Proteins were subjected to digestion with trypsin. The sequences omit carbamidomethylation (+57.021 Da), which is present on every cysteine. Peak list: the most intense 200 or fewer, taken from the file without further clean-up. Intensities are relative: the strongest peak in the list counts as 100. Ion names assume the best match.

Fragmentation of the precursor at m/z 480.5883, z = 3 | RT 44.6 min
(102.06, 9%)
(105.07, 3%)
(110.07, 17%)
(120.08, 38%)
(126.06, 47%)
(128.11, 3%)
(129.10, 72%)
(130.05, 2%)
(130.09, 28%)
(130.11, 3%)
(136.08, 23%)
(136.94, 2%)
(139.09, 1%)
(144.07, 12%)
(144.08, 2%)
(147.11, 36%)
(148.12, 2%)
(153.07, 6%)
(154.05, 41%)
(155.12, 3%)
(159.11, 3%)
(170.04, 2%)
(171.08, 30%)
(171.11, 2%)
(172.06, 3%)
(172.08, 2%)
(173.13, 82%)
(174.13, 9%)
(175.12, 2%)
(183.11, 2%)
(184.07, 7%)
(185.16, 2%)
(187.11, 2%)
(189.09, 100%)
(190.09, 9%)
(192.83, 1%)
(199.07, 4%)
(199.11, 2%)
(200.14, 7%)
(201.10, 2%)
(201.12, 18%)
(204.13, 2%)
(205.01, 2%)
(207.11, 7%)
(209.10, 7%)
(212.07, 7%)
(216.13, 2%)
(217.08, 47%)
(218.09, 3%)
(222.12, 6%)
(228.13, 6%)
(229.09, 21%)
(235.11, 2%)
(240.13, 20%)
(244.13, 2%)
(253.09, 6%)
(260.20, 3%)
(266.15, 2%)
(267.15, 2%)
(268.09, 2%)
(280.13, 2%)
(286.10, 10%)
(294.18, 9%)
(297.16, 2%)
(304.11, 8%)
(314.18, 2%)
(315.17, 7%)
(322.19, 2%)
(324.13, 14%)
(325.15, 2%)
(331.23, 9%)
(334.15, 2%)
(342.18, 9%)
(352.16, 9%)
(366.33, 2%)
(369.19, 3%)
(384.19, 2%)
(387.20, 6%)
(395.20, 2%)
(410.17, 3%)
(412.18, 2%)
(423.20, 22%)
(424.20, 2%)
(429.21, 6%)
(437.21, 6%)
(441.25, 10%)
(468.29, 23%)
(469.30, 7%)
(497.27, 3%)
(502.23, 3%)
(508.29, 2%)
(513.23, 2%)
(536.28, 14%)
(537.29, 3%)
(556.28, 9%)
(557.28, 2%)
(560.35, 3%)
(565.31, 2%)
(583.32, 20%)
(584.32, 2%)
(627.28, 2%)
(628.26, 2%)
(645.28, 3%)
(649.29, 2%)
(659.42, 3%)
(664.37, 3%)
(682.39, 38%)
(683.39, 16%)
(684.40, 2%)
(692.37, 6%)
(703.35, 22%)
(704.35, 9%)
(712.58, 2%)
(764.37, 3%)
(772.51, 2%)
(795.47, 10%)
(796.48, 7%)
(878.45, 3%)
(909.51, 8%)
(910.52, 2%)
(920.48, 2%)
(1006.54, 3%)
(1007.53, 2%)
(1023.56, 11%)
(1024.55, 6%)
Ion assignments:
m/z 147.11: y(1)
m/z 260.20: y(2)
m/z 331.23: y(3)
m/z 468.29: y(4)
m/z 583.32: y(5)
m/z 682.39: y(6)
m/z 795.47: y(7)
m/z 909.51: y(8)
m/z 1023.56: y(9)
m/z 217.08: b(2)
m/z 304.11: b(3)
m/z 645.28: b(6)
m/z 129.10: y(1)-H2O
m/z 130.09: y(1)-NH3
m/z 565.31: y(5)-H2O
m/z 1006.54: y(9)-NH3
m/z 199.07: b(2)-H2O
m/z 286.10: b(3)-H2O
m/z 513.23: b(5)-H2O
m/z 628.26: b(6)-NH3
m/z 189.09: a(2)
m/z 315.17: int(SIN)
m/z 322.19: int(HAI)
m/z 324.13: int(DHA)
m/z 342.18: int(INN)
m/z 352.16: int(VDH)
m/z 423.20: int(VDHA)
m/z 429.21: int(SINN)
m/z 437.21: int(DHAI)
m/z 441.25: int(NNIV)
m/z 102.06: imm E
m/z 110.07: imm H
m/z 130.11: y(1)-H2O M+1
m/z 148.12: y(1) M+1
m/z 190.09: a(2) M+1
m/z 218.09: b(2) M+1
m/z 424.20: int(VDHA) M+1
m/z 469.30: y(4) M+1
m/z 584.32: y(5) M+1
m/z 683.39: y(6) M+1
m/z 684.40: y(6) M+2
m/z 796.48: y(7) M+1
Best match: SESINNIVDHAIK
Confidence: 0.99
Modified residues: none | Chemical formula: C61H102N18O22 | Calculated monoisotopic mass: 1438.7416 Da | Share of listed intensity explained: 50% | Neutral mass: 1438.743 Da | Cleavage: one end was not made by the enzyme